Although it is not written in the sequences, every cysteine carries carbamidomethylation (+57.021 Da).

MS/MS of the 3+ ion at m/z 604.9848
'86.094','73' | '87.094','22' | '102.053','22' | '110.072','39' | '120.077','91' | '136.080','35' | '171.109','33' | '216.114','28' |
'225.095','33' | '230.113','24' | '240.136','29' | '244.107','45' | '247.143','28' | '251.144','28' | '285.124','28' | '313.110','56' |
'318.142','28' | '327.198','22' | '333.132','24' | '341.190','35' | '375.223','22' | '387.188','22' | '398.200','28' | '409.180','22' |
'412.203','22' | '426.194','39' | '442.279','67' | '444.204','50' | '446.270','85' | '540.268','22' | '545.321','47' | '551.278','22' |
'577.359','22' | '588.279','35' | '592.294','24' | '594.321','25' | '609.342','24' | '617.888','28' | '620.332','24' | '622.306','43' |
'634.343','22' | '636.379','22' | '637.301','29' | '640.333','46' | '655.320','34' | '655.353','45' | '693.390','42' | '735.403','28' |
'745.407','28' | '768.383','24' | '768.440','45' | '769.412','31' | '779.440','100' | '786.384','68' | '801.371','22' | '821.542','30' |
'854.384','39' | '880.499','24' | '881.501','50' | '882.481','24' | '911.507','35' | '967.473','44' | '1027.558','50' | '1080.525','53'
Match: ENSLITQFTSFVAVEK, 0.90
Formula: C82H129N19O27
Monoisotopic mass: 1811.9305 Da
Precursor error: +1.1 ppm
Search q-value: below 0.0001
From protein: Protein mono-ADP-ribosyltransferase PARP4 (PARP4, Q9UKK3)
Order not fixed by the main ion series: E1-L4, I5-Q7, F8-T9, S10-F11, V14-K16
What each peak is: 86.094 = immonium L/I | 102.053 = a1 | 313.110 = b3-H2O | 375.223 = y3 | 426.194 = b4-H2O | 444.204 = b4 | 446.270 = y4 | 540.268 = b5-NH3 | 545.321 = y5 | 640.333 = b6-H2O | 768.383 = b7-H2O | 779.440 = y7 | 786.384 = b7 | 1027.558 = y9

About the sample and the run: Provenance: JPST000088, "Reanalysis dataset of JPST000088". Organism of origin: Homo sapiens. The peptides result from digestion with trypsin. Run on TripleTOF 5600.